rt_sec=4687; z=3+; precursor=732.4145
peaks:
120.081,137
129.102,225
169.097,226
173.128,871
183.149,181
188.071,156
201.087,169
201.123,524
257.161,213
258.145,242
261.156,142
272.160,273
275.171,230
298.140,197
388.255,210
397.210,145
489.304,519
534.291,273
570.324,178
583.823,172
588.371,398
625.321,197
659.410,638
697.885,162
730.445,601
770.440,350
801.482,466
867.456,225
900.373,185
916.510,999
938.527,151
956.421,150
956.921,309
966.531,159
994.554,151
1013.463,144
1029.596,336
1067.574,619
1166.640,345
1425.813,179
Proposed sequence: SIAEAGKLPAEVLDAAAVTIQK
Estimated confidence: 0.99
Other possibilities: -
PTMs: none
Elemental formula: C97H167N25O32
Calculated mass: 2194.2209 Da
Precursor error: +0.4 ppm
Backbone bonds with an ion: 14 of 21
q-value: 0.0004
Residues the ladder does not order: S1-I2, E4-L8, P9-A10, Q21-K22
Peak labels: [(129.10, "y1-H2O"), (169.10, "internal-PA"), (173.13, "a2"), (201.09, "internal-AE"), (201.12, "b2"), (257.16, "y2-H2O"), (258.15, "y2-NH3"), (272.16, "b3"), (275.17, "y2"), (298.14, "internal-PAE"), (388.26, "y3"), (397.21, "internal-PAEV"), (489.30, "y4"), (534.29, "b11²⁺"), (583.82, "b12²⁺"), (588.37, "y5"), (625.32, "internal-PAEVLD"), (659.41, "y6"), (697.89, "b14²⁺"), (730.45, "y7"), (770.44, "b8"), (801.48, "y8"), (916.51, "y9"), (938.53, "b10"), (1029.60, "y10"), (1067.57, "b11"), (1166.64, "b12")]

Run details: Proteolysis was carried out with trypsin. Instrument: Q Exactive (fragmentation by HCD).